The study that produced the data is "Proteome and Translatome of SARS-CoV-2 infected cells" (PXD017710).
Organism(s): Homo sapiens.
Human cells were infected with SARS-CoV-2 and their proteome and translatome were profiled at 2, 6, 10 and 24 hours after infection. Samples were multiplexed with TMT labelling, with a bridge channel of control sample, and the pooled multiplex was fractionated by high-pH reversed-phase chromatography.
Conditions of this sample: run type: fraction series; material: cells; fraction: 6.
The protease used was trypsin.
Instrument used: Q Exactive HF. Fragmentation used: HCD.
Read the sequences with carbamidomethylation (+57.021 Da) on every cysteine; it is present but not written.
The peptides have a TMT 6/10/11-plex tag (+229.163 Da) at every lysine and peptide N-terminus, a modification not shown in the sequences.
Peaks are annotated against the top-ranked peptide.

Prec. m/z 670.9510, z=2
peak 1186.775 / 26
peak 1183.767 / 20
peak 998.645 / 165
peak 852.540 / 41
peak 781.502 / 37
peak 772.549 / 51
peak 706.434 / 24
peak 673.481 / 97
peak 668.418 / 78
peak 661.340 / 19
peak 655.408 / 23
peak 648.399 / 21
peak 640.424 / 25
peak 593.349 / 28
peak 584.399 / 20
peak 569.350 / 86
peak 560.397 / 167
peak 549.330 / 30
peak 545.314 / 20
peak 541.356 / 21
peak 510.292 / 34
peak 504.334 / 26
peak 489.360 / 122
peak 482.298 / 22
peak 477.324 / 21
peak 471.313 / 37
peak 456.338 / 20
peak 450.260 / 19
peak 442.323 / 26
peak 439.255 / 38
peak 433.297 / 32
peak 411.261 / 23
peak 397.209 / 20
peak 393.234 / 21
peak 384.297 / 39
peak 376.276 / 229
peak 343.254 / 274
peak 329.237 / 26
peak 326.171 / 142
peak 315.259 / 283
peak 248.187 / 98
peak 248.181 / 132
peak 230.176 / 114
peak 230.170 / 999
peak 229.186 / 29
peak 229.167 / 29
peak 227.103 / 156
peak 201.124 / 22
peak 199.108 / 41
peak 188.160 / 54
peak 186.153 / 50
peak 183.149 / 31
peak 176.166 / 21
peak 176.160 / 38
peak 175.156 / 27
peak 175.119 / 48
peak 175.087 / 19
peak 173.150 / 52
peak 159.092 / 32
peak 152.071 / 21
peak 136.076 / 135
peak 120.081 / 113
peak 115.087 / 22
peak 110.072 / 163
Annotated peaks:
ion	m/z
y1	376.28
y2	489.36
y3	560.40
y4	673.48
y5	772.55
y7	998.65
b1	343.25
b3	569.35
b4	668.42
b5	781.50
b6	852.54
a1	315.26
a3	541.36
a4	640.42
int(PEV)	326.17
int(PEVI)	439.26
int(PEVIA)	510.29
cleaved tag	230.17
What it could be: {"LPEVIALK": "99%"}
Modifications: only the fixed ones
Backbone bonds with an ion: 6 of 7
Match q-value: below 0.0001
Protein's organism: Homo sapiens